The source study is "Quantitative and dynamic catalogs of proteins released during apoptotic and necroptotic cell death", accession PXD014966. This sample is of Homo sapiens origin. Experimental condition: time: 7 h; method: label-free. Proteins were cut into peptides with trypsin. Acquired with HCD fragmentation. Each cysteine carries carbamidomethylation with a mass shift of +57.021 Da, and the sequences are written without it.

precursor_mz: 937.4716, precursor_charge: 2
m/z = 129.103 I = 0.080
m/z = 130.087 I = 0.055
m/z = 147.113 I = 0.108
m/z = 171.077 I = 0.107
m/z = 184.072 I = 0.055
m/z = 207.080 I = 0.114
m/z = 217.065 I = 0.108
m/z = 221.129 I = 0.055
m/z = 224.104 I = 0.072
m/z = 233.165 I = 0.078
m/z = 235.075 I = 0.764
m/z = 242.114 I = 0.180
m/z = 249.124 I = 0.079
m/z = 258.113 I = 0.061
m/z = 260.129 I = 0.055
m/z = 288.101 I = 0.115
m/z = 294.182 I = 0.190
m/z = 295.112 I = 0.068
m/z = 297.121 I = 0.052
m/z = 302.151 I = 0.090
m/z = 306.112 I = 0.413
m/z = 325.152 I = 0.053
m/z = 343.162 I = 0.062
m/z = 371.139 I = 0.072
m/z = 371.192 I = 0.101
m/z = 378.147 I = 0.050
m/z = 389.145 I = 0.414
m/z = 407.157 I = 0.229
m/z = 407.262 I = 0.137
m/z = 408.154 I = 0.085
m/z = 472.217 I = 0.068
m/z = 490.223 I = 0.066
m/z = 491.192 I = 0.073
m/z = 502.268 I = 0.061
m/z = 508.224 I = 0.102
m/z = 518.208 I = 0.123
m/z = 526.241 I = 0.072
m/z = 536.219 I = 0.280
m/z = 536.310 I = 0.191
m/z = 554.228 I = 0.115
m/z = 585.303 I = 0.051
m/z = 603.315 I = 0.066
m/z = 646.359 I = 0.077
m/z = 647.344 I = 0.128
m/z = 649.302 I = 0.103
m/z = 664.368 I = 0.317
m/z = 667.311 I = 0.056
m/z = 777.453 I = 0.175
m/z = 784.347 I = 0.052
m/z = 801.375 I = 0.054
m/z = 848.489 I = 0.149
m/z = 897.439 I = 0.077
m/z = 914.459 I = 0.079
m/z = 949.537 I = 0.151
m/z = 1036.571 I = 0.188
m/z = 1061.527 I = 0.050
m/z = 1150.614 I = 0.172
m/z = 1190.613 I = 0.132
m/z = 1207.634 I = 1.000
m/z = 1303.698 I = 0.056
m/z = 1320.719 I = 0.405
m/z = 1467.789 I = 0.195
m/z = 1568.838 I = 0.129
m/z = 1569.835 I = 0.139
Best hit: M(ox)SATFIGNSTAIQELFK [0.99]
Formula: C83H132N20O27S; Mass error: -0.3 ppm; Explained intensity: 77%; Bond coverage: 15 of 16; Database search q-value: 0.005; Residues whose order the peaks leave open: M1-S2
Fragment ions:
* 129.103 = y1-18
* 130.087 = y1-17
* 147.113 = y1
* 171.077 = b2-64
* 207.080 = a2
* 217.065 = b2-18
* 221.129 = internal-TF-28
* 235.075 = b2
* 242.114 = b3-64
* 249.124 = internal-TF
* 288.101 = b3-18
* 294.182 = y2
* 306.112 = b3
* 343.162 = b4-64
* 371.192 = internal-IQE
* 407.157 = b4
* 407.262 = y3
* 536.219 = b5-18
* 536.310 = y4
* 554.228 = b5
* 603.315 = b6-64
* 646.359 = y5-18
* 647.344 = y5-17
* 649.302 = b6-18
* 664.368 = y5
* 667.311 = b6
* 777.453 = y6
* 848.489 = y7
* 949.537 = y8
* 1036.571 = y9
* 1150.614 = y10
* 1190.613 = y11-17
* 1207.634 = y11
* 1303.698 = y12-17
* 1320.719 = y12
* 1467.789 = y13
* 1568.838 = y14
* 1569.835 = y14 isotope